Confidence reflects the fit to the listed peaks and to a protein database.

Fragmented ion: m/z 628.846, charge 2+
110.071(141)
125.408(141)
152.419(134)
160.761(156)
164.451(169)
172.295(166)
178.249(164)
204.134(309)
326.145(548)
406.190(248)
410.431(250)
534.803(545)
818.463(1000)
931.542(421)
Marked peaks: y2 at 204.134 | y4 at 406.190 | y8 at 818.463 | y9 at 931.542 | y10 2+ at 534.803 | b3 at 326.145 | imm. H at 110.071
Call: TSHITIVVSDGK - 90%
Chemical formula: C54H93N15O19; Bonds covered: 5 of 11; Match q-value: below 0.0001; Source protein: Large ribosomal subunit protein uL22 (rplV, Q99S26); Species: Staphylococcus aureus; Neutral mass: 1255.677 Da

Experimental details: In terms of species, the sample is from Staphylococcus aureus. The peptides result from digestion with trypsin. Run on Orbitrap Fusion Lumos.